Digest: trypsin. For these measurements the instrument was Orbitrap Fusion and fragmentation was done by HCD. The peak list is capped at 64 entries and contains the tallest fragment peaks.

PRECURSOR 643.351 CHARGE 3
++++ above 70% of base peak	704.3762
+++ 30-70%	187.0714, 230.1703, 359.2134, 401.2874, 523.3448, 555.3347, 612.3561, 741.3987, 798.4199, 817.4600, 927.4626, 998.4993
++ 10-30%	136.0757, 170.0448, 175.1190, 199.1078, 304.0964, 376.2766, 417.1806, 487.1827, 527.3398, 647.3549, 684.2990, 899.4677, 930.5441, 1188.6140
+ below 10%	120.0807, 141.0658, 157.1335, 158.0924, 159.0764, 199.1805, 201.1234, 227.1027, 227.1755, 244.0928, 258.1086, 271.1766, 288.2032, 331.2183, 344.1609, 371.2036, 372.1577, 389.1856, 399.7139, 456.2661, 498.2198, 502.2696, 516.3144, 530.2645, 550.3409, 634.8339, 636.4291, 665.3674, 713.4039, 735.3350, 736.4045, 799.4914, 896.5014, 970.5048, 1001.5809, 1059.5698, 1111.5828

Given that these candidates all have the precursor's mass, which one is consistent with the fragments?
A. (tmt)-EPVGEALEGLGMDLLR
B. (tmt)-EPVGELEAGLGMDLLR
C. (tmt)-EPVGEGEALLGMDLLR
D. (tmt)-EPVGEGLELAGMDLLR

Answer: C
Ion types: b and y; matched: 14 for A, 13 for B, 18 for C and 12 for D.

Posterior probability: 99%
Marked peaks:
158.0924: y1-NH3+
159.0764: int(GE-CO)
175.1190: y1+
187.0714: int(GE)
199.1805: int(LL-CO)
227.1755: int(LL)
230.1703: intact tag
244.0928: int(GEG)
258.1086: int(GEA)
271.1766: y2-NH3+
288.2032: y2+
304.0964: int(GMD)
331.2183: a1+
359.2134: b1+
401.2874: y3+
417.1806: int(LGMD)
456.2661: b2+
516.3144: y4+
527.3398: a3+
555.3347: b3+
612.3561: b4+
647.3549: y5+
704.3762: y6+
713.4039: a5+
741.3987: b5+
798.4199: b6+
817.4600: y7+
899.4677: a7+
927.4626: b7+
930.5441: y8+
970.5048: a8+
998.4993: b8+
1001.5809: y9+
1111.5828: b9+